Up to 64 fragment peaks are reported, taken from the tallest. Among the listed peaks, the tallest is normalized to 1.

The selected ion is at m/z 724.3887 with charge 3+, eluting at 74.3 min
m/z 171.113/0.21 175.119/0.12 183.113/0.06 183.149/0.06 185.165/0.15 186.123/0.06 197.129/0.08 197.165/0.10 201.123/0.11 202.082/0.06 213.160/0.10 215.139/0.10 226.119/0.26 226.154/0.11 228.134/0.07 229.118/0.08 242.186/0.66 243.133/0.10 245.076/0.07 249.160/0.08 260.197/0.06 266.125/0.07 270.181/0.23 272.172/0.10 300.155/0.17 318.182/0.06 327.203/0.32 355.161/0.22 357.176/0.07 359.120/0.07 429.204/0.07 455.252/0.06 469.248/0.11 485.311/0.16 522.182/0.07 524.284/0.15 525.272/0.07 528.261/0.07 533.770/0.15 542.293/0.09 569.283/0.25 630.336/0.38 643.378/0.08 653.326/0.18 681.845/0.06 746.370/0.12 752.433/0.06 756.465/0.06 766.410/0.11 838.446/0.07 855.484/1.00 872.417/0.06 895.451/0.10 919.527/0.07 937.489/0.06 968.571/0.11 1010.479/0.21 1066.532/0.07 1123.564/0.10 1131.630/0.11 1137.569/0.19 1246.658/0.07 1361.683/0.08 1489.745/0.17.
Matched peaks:
  175.119 y1 +R
  272.172 y2 +P
  630.336 y5 +PFN
  855.484 y7 +PK
  968.571 y8 +I
  1131.630 y9 +Y
  1246.658 y10 +D
  1361.683 y11 +D
  1489.745 y13 +GA
  171.113 b1 +[+57.0215]-I
  270.181 b2 +V
  327.203 b3 +G
  242.186 a2
  215.139 int(LE-CO)
  226.154 int(PK)
  243.133 int(LE)
  300.155 int(GLE)
  357.176 int(IGAD)
  359.120 int(GADD)
Top candidate: [+57.0215]-IVGLEIGADDYIPKPFNPR
Confidence in the match: probable
Molecular formula: C100H155N25O29
Theoretical neutral mass: 2170.1423 Da
Precursor error: +0.9 ppm
Bonds covered: 12 of 18
Species: Escherichia coli
Observed mass: 2170.144 Da
Order not fixed by the main ion series: L4-I6, G7-A8, P13-K14, P15-N17

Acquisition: Derived from Escherichia coli. Enzyme used for proteolysis: trypsin. MS2 spectra: HCD, acquired on Q Exactive.